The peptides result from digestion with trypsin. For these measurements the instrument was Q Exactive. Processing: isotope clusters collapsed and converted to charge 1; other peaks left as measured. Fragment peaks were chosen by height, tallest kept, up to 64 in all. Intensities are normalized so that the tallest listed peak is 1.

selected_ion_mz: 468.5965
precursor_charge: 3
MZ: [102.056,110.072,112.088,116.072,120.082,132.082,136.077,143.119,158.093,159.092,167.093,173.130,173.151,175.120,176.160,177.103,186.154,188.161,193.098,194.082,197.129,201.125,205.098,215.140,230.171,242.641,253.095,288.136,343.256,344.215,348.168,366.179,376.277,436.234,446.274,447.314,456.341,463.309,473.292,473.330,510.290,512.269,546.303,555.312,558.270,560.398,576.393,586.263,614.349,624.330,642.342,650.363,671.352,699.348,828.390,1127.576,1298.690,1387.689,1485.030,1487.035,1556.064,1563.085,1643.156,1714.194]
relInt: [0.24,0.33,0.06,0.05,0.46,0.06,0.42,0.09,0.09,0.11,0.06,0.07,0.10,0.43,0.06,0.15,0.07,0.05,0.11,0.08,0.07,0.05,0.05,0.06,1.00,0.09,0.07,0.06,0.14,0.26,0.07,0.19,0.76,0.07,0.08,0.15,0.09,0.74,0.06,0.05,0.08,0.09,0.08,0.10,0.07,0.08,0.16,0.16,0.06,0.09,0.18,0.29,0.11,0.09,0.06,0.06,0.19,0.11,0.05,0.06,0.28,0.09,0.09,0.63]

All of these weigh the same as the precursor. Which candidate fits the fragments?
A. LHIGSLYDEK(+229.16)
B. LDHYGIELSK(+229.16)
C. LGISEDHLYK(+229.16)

Chosen: B (LDHYGIELSK(+229.16)). The b and y ions that match come to 1 for A, 7 for B and 1 for C.

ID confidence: 0.99
Assignments: 376.28: y1, 463.31: y2, 576.39: y3, 366.18: b3, 586.26: b5, 699.35: b6, 828.39: b7, 344.22: y4-H2O++, 348.17: b3-H2O, 201.13: a2, 558.27: a5, 671.35: a6, 102.06: imm. E, 110.07: imm. H, 136.08: imm. Y, 230.17: intact tag